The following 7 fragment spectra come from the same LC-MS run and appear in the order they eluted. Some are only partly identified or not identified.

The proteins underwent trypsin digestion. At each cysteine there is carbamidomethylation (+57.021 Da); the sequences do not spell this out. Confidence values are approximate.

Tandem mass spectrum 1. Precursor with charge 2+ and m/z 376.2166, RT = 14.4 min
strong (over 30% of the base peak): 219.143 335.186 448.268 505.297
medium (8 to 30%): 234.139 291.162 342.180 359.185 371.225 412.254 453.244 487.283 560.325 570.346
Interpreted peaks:
335.19 y3+ +TSK
448.27 y4+ +L
505.30 y5+ +G
487.28 y5-H2O+
Proposed sequence: FVGLTSK, 70%; alternatively something else, 30%

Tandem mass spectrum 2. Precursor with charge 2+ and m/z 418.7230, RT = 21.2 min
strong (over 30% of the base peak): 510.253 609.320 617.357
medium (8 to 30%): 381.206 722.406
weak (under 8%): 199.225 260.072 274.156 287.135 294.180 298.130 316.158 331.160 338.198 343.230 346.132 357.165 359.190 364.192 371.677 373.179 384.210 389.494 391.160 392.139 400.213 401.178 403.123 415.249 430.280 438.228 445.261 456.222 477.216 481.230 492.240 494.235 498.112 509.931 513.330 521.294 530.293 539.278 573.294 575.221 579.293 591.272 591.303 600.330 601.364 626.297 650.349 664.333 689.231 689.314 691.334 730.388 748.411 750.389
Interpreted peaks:
294.18 y2+ +FK
381.21 y3+ +S
510.25 y4+ +E
609.32 y5+ +V
722.41 y6+ +L
492.24 y4-H2O+
591.30 y5-H2O+
438.23 b5-H2O+
Proposed sequence: GGLVESFK, 90%

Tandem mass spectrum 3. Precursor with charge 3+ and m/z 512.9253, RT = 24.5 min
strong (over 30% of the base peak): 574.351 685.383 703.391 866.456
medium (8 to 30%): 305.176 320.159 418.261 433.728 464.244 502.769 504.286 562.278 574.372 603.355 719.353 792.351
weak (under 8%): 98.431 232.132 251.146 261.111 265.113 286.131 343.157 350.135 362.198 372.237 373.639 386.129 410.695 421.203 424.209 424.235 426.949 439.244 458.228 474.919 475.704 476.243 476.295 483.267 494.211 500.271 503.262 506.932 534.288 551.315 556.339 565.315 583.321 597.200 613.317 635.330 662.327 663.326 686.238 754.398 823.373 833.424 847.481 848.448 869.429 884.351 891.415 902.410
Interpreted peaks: no ion series assigned
Proposed sequence: unassigned

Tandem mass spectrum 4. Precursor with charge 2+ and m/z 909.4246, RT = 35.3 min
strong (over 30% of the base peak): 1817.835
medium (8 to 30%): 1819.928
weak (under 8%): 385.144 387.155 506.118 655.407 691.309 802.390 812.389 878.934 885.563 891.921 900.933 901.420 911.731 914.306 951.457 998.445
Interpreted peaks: no ion series assigned
Proposed sequence: unassigned

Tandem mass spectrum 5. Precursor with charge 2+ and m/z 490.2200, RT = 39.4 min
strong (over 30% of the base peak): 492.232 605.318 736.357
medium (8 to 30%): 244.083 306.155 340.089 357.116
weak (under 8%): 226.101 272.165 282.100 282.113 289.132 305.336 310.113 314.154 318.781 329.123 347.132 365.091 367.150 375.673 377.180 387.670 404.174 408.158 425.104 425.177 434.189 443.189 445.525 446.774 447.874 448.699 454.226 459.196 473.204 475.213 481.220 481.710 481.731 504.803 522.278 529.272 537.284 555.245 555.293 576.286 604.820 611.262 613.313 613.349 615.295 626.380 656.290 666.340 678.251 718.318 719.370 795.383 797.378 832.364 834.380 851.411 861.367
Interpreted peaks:
306.16 y2+ +MR
492.23 y3+ +W
605.32 y4+ +L
736.36 y5+ +M
289.13 y2-NH3+
475.21 y3-NH3+
357.12 b3-H2O+
656.29 b5-H2O+
347.13 a3+
481.22 precursor-H2O++
481.71 precursor-NH3++
Proposed sequence: ENMLWMR, 70%; alternatively something else, 30%

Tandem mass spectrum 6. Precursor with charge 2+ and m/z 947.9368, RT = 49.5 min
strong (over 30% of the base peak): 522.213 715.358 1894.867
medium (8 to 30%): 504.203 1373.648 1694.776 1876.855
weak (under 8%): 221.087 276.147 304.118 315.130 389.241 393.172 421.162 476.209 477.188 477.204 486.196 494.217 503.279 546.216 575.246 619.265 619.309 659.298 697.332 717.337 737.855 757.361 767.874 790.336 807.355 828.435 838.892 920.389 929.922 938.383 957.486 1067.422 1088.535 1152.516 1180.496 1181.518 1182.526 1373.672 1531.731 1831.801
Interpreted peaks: no ion series assigned
Proposed sequence: no peptide assigned

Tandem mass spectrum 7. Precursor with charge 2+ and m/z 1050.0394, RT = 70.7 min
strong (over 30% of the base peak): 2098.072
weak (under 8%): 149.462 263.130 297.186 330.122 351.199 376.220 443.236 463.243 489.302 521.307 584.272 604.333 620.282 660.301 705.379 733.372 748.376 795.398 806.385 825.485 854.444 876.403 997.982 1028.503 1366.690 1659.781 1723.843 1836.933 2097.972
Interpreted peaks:
351.20 y3+ +GFK
521.31 y5+ +GI
748.38 y13++
1836.93 y16+ +ILD
376.22 b3+ +YVI
489.30 b4+ +L
604.33 b5+ +D
733.37 b6+ +E
705.38 a6+
Proposed sequence: YVILDEPIQSEKYGIGFK, 90%